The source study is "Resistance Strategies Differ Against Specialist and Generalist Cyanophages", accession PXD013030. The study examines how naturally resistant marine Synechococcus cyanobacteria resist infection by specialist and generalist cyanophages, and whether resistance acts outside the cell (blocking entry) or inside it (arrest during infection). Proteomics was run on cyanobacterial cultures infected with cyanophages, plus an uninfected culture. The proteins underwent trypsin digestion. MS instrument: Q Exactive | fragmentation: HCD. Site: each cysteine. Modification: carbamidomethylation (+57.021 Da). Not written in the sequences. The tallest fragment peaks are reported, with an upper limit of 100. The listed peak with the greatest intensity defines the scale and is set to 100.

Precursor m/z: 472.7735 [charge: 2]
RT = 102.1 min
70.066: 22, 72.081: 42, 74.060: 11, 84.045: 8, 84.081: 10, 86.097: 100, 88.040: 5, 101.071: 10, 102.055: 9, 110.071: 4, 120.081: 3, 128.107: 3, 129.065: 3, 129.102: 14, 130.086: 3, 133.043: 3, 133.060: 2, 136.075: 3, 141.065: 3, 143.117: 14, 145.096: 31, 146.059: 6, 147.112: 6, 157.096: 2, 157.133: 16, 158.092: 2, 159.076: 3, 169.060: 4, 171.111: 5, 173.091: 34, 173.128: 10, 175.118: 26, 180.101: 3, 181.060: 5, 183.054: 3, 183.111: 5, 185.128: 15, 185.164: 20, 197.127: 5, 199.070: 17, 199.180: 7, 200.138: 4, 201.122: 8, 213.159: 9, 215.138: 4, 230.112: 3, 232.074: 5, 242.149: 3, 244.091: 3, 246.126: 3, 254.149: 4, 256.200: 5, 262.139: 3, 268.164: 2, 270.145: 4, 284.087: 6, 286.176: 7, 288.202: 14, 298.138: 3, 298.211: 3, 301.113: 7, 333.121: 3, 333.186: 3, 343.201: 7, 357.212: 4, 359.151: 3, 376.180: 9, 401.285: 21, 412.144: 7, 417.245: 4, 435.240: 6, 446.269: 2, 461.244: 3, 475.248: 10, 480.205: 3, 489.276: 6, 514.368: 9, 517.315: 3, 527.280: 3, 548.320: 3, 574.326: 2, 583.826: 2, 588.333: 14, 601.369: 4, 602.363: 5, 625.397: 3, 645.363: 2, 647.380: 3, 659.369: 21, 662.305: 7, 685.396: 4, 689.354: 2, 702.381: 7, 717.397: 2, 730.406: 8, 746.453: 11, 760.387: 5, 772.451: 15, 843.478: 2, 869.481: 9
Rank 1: TALAIVNDK
Estimated confidence: 0.99
Alternatives: nothing close
PTMs: none | Theoretical neutral mass: 943.5338 Da | Error: -1.5 ppm | Order not shown by the fragments: T1-A2
Assignments: 147.112 -> y_1 | 262.139 -> y_2 | 376.180 -> y_3 | 475.248 -> y_4 | 588.333 -> y_5 | 659.369 -> y_6 | 772.451 -> y_7 | 173.091 -> b_2 | 286.176 -> b_3 | 357.212 -> b_4 | 129.102 -> y_1-H2O | 130.086 -> y_1-NH3 | 359.151 -> y_3-NH3 | 268.164 -> b_3-H2O | 74.060 -> a_1 | 145.096 -> a_2 | 298.211 -> int. LAI | 72.081 -> imm(V) | 84.081 -> imm(K-NH3) | 86.097 -> imm(L/I) | 88.040 -> imm(D)